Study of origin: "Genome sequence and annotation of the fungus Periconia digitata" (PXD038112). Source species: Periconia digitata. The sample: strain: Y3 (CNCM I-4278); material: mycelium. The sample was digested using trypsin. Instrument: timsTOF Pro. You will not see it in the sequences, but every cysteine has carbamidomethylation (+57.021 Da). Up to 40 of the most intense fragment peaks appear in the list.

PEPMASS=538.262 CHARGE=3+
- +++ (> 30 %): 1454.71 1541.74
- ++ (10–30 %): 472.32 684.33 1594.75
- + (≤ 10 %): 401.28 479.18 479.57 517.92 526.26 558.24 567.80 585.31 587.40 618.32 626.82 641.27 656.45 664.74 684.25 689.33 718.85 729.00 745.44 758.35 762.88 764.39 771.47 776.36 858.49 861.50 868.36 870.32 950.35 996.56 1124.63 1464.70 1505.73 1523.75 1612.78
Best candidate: ASSDQEHSDAIALLR
Reliability: 90%
Modified residues: none
Bonds covered: 9 of 14
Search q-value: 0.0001
Neutral mass: 1611.764 Da
Termini: one end was not made by the enzyme
Order not fixed by the main ion series: Q5-H7, A10-I11, L13-R15
What each peak is:
  401.28 y3
  472.32 y4
  479.18 b9^2+
  618.32 y11-NH3^2+
  626.82 y11^2+
  656.45 y6
  684.33 y12^2+
  718.85 y13-H2O^2+
  771.47 y7
  858.49 y8
  1454.71 y13
  1523.75 y14-H2O
  1541.74 y14
  1612.78 precursor